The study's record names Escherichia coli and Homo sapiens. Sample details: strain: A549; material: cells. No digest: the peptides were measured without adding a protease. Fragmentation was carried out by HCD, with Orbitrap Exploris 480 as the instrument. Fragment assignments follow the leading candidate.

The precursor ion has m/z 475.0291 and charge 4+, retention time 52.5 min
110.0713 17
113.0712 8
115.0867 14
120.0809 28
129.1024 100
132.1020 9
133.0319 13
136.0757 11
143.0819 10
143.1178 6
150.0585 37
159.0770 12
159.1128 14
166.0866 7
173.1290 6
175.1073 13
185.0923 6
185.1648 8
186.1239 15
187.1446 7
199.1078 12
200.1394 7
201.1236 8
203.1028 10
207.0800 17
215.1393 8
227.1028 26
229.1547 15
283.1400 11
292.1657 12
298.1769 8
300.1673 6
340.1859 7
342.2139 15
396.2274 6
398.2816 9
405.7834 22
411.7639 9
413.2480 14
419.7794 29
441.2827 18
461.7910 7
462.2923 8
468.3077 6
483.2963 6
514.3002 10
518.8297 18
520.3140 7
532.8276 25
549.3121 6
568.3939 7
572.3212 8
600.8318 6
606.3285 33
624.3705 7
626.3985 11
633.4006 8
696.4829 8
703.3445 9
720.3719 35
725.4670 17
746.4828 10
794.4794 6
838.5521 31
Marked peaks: {"y1 +M": 150.0585, "y2 +G": 207.0800, "y5 +KLT": 549.3121, "y6 +G": 606.3285, "y7 +N": 720.3719, "b2 +AA": 143.0819, "b4 +KA": 342.2139, "b5 +V": 441.2827, "b7 +GK": 626.3985, "b8 +V": 725.4670, "b9 +I": 838.5521, "b9(2+)": 419.7794, "b10(2+) +P": 468.3077, "b11(2+) +E": 532.8276, "y7-NH3": 703.3445, "a2": 115.0867, "internal-NGK": 300.1673, "internal-IPE": 340.1859, "internal-LNGK": 413.2480}
Top candidate: AAKAVGKVIPELNGKLTGM
Estimated probability: 0.50
Other contenders: AAKAVGKVLPELNGKLTGM, probability 0.50
Mass alone cannot separate the I and L versions.
Neutral mass: 1896.087 Da